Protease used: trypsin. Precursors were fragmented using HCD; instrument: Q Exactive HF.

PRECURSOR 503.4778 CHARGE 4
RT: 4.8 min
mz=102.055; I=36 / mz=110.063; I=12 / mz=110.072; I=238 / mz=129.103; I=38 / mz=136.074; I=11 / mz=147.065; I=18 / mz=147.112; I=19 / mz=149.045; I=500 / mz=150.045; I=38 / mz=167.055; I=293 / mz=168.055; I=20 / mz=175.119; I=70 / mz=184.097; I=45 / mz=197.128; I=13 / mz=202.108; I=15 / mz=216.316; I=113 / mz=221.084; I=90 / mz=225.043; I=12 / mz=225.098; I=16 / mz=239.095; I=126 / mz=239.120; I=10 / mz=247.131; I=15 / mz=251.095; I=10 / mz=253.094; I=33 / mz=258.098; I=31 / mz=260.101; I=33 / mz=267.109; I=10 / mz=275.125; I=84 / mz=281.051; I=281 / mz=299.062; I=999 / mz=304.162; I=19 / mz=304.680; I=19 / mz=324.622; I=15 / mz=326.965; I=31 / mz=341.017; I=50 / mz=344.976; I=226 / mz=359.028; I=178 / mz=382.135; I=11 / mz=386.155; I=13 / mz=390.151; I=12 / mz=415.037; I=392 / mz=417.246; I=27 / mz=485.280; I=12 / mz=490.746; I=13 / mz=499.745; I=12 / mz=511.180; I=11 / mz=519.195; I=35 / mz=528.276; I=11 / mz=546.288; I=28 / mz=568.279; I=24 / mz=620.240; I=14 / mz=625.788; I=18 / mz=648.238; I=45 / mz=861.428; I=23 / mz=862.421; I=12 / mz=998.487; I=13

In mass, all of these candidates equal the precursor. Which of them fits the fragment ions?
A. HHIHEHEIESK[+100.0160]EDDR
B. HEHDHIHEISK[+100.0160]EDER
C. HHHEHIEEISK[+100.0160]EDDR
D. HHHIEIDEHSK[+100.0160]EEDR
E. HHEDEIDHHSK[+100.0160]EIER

E (HHEDEIDHHSK[+100.0160]EIER). The number of matched b and y ions is 2 for A, 5 for B, 2 for C, 2 for D and 14 for E.

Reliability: 0.99
Peaks accounted for:
y1	175.119
y2	304.162
y3	417.246
y4	546.288
y6	861.428
y7	998.487
y7++	499.745
y8++	568.279
y9++	625.788
b2	275.125
b4	519.195
b4++	260.101
b5	648.238
b5++	324.622
y4-H2O	528.276
y7-H2O++	490.746
b3-H2O	386.155
b4-H2O++	251.095
a2	247.131
a5	620.240
E immonium	102.055
H immonium	110.072